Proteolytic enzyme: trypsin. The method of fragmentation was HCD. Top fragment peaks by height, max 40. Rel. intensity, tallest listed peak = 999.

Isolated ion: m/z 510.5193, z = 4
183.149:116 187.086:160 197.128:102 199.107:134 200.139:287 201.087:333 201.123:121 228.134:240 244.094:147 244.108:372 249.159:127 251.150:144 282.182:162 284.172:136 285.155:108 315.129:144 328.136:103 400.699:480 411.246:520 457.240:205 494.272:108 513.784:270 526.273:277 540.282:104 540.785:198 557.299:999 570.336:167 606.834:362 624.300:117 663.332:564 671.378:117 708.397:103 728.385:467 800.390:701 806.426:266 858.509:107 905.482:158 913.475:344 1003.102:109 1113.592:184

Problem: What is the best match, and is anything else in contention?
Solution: AENLGVGWVSIIHHDHVR
Certainty: 99%

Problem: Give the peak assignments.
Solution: 200.139 [int(NL-CO)], 201.087 [b2], 201.123 [int(SI)], 228.134 [int(NL)], 244.094 [int(EN)], 244.108 [int(GW)], 251.150 [int(IH)], 285.155 [int(NLG)], 315.129 [b3], 400.699 [y6²⁺], 411.246 [y3], 457.240 [y7²⁺], 513.784 [y8²⁺], 526.273 [y4], 557.299 [y9²⁺], 606.834 [y10²⁺], 624.300 [b7-NH3], 663.332 [y5], 728.385 [y12²⁺], 800.390 [y6], 806.426 [y14²⁺], 913.475 [y7], 1113.592 [y9]

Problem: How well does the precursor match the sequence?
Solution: Taking 510.5197 as the calculated m/z, the error equals -0.8 ppm.

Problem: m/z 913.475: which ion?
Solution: m/z 913.475 represents y7, namely the last 7 residues (IHHDHVR), charge 1+.

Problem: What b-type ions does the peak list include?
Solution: b2 and b3.

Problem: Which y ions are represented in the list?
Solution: y3, y4, y5, y6, y7, y8, y9, y10, y12 and y14.